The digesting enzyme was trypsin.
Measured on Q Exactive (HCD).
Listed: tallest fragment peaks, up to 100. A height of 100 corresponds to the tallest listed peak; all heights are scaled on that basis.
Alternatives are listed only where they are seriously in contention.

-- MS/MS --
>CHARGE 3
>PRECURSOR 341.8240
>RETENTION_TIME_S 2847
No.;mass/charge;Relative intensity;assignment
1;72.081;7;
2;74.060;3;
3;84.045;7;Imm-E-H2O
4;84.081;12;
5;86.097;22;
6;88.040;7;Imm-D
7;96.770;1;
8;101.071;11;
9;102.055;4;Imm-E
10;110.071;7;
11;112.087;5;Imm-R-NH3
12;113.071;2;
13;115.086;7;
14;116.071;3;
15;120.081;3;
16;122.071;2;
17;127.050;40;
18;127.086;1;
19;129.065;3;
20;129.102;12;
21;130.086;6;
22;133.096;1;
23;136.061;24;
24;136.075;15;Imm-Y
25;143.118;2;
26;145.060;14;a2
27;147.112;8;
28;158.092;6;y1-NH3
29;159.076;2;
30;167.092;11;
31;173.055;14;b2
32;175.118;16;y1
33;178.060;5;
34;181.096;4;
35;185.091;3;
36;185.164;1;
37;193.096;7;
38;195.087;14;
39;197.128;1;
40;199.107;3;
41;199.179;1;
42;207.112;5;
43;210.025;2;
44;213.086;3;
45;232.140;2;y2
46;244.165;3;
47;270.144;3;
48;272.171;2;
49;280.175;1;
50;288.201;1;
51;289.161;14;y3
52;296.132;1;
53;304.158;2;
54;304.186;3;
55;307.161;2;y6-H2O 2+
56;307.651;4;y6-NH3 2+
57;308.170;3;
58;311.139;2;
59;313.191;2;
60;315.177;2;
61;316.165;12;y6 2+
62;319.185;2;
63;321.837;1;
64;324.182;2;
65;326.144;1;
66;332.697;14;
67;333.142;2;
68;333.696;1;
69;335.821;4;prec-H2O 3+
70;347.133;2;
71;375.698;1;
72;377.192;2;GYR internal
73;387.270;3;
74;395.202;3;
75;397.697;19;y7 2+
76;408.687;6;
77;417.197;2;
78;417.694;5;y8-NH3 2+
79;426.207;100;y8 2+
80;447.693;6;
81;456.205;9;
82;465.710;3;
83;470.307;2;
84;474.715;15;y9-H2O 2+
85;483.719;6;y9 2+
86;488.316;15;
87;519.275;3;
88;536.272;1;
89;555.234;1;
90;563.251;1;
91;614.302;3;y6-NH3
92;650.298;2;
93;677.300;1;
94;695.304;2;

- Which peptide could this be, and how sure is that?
  GDGYRGEGGR - secure

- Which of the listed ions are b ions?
  b2.

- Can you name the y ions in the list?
  y1, y2, y3, y6, y7, y8 and y9.

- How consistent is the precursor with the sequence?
  The theoretical value, m/z 341.8249, yields a relative error of -2.7 ppm.